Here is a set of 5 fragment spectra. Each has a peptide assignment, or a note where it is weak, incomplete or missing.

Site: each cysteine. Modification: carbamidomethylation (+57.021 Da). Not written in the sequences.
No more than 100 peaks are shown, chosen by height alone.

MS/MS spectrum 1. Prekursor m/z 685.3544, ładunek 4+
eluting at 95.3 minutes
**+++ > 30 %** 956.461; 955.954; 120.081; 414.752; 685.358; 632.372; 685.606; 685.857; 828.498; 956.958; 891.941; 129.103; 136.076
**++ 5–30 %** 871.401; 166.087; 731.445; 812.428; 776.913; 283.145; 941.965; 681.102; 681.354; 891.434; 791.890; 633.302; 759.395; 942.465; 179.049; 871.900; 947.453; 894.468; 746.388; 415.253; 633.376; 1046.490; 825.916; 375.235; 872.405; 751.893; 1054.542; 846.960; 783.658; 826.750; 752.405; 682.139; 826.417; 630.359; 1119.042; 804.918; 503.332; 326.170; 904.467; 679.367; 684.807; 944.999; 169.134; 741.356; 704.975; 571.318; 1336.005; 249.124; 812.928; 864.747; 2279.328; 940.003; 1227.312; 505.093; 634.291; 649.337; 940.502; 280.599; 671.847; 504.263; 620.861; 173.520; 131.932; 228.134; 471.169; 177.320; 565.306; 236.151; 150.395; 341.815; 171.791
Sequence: ARFEELNADLFRSTMEPVEKSLR
Confidence in the match: high, 99%
Runners-up: none
Bond coverage: 13 of 22; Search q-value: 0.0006
Peak assignments:
ion	m/z
b16^2 isotope	956.461
b16^2	955.954
Imm-F	120.081
y7^2	414.752
prec^4	685.358
y5	632.372
prec^4 isotope	685.606
prec^4 2nd isotope	685.857
y7	828.498
b16^2 2nd isotope	956.958
b15^2 isotope	891.941
y6	731.445
prec-NH3^4	681.102
prec-NH3^4 isotope	681.354
b15^2	891.434
b5	633.302
b16-NH3^2	947.453
b6	746.388
y7^2 isotope	415.253
y5 isotope	633.376
b9	1046.490
b14^2	825.916
y3	375.235
y14^2	846.960
b14^2 isotope	826.417
y4	503.332
internal EPV	326.170
y15^2	904.467
y16^2	940.003
y16^2 isotope	940.502
b4	504.263
internal LN	228.134

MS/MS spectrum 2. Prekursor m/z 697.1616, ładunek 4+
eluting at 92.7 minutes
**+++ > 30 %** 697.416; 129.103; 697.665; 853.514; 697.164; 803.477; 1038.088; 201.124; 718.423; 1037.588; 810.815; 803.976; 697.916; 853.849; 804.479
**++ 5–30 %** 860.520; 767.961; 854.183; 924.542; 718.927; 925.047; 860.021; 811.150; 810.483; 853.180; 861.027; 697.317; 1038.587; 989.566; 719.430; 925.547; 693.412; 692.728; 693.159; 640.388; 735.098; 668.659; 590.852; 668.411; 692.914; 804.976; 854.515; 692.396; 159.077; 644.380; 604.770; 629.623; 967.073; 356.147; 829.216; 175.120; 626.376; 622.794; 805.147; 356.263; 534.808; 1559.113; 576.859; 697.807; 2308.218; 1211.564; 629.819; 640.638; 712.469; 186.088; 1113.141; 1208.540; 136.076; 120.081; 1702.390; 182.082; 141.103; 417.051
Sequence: DIKKVKPEEIAVPRLQSPLNILER
Confidence in the match: fairly high, 90%
Runners-up: none
Bond coverage: 11 of 23; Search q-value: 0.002; Protein: AT-rich interactive domain-containing protein 4A isoform X2 (LOC113504862, A0A7E5WQX1)
Peak assignments:
ion	m/z
prec^4 isotope	697.416
prec^4 2nd isotope	697.665
y22^3 isotope	853.514
prec^4	697.164
y14^2	803.477
y18^2 isotope	1038.088
a2	201.124
y12^2	718.423
y18^2	1037.588
y21^3 isotope	810.815
y14^2 isotope	803.976
prec^4 3rd isotope	697.916
y22^3 2nd isotope	853.849
y14^2 2nd isotope	804.479
y15^2 isotope	860.520
y13^2	767.961
y22^3 3rd isotope	854.183
y16^2	924.542
y12^2 isotope	718.927
y16^2 isotope	925.047
y15^2	860.021
y21^3 2nd isotope	811.150
y21^3	810.483
y22^3	853.180
y15^2 2nd isotope	861.027
y18^2 2nd isotope	1038.587
y12^2 2nd isotope	719.430
y16^2 2nd isotope	925.547
prec-NH3^4 2nd isotope	693.412
prec-NH3^4 isotope	693.159
y23^4 isotope	668.659
b10^2	590.852
y23^4	668.411
prec-NH3^4	692.914
y14^2 3rd isotope	804.976
y5	644.380
internal PEE	356.147
y1	175.120
b11^2	626.376
b6	712.469

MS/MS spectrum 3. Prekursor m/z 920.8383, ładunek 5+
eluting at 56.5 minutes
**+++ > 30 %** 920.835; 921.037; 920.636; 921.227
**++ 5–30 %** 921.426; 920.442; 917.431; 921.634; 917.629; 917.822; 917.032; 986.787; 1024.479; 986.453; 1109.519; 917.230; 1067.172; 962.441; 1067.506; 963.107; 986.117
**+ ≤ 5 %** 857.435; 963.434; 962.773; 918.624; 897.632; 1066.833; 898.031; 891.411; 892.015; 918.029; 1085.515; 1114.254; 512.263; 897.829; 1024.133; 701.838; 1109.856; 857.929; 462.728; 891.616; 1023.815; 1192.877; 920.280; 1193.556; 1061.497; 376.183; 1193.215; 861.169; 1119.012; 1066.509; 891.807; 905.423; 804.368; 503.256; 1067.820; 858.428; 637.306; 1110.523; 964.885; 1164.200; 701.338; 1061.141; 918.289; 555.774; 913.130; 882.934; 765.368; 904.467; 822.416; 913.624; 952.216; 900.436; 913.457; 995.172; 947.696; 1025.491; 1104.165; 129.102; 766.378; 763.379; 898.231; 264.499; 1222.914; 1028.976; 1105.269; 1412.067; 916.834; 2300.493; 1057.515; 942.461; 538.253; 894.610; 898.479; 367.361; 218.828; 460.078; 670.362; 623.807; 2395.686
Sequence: DCHGRGLKVSYQQIAPHMTRQFQSRCPTCHGQ[Deamidated]GETINDK selected as M+1
Confidence in the match: low, 40%
Runners-up: DCHGRGLKVSYQQIAPHMTRQFQSRCPTCHGQGETINDK selected as M+2 (very low, 30%); DCHGRGLKVSYQQIAPHMTRQFQSRCPTCHGQGETIN[Deamidated]DK selected as M+1 (very low, 15%)
A deamidated peptide is hard to tell from a heavier isotope of the unmodified one.
Protein: DnaJ homolog subfamily A member 2-like (LOC113501015, A0A7E5WAV9)
Peak assignments (first sequence):
ion	m/z
prec^5 isotope	920.835
prec^5 2nd isotope	921.037
prec^5	920.636
prec-NH3^5 isotope	917.431
prec-NH3^5 2nd isotope	917.629
prec-NH3^5 3rd isotope	917.822
prec-H2O^5	917.032
y28^3	1109.519
prec-NH3^5	917.230
y9	962.441
b15^2	857.435
b9^2	512.263
y26^3	1024.133
b12^2 isotope	701.838
y28^3 isotope	1109.856
b15^2 isotope	857.929
b8^2	462.728
y30^3	1192.877
y30^3 2nd isotope	1193.556
y3	376.183
y30^3 isotope	1193.215
y8	905.423
b9-H2O^2	503.256
b15^2 2nd isotope	858.428
b11^2	637.306
b12^2	701.338
b10^2	555.774
b13^2	765.368
y1-H2O	129.102

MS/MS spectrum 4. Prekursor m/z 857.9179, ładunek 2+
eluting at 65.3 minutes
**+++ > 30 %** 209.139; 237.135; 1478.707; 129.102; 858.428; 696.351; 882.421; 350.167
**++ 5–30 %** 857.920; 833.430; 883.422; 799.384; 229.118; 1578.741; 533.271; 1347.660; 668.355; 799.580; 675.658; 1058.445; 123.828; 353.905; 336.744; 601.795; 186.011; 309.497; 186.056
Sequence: HVMTNLGEKLTDEEV
Confidence in the match: fairly high, 90%
Runners-up: none
Bond coverage: 5 of 14; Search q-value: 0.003; Protein: Calmodulin isoform X1 (LOC113505800, A0A7E5WVW2)
Peak assignments:
ion	m/z
a2	209.139
b2	237.135
y13	1478.707
prec^2 isotope	858.428
b6	696.351
b8	882.421
b3-H2O	350.167
prec^2	857.920
y7	833.430
b8 isotope	883.422
b14^2	799.384
y2-H2O	229.118
y12	1347.660
a6	668.355

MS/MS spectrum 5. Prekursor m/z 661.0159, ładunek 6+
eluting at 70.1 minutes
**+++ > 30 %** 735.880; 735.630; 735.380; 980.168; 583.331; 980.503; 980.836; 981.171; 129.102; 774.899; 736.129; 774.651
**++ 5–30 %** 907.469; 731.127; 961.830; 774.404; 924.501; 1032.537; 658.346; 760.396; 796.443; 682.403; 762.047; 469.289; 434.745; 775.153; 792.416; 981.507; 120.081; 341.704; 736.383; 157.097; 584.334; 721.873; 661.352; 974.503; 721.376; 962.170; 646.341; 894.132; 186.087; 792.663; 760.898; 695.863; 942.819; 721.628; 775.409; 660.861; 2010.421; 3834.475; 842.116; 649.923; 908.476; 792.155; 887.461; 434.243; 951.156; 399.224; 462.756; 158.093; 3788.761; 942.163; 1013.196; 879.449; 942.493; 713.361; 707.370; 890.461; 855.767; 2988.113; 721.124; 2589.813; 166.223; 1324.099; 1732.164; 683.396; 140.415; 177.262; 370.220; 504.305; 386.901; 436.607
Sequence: RGVGVNVNAGVGGGGWGEEEERKPRPIGTERAWKLTAA
Confidence in the match: fairly high, 90%
Runners-up: none
Bond coverage: 10 of 37; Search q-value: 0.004; Protein: Ankyrin repeat domain-containing protein 17 isoform X1 (LOC113496677, A0A7E5VUF2)
Peak assignments:
ion	m/z
y27^3	980.168
b6	583.331
y27^3 isotope	980.503
y27^3 2nd isotope	980.836
y27^3 3rd isotope	981.171
b10-NH3	907.469
b10	924.501
b8	796.443
b7	682.403
b5	469.289
b7^2	341.704
b6 isotope	584.334
y22^3	842.116
b10-NH3 isotope	908.476
b9^2	434.243
b10^2	462.756
y25^3	942.163
y28^3	1013.196
y25^3 isotope	942.493
b4	370.220

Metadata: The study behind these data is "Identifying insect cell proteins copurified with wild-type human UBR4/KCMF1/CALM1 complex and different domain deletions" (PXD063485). The origin of the sample is Trichoplusia ni. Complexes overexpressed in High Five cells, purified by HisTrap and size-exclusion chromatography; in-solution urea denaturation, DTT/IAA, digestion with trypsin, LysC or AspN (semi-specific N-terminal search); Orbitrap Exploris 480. Protein cleavage by Asp-N. The fragmentation method was HCD, and the measurements were made on Orbitrap Exploris 480.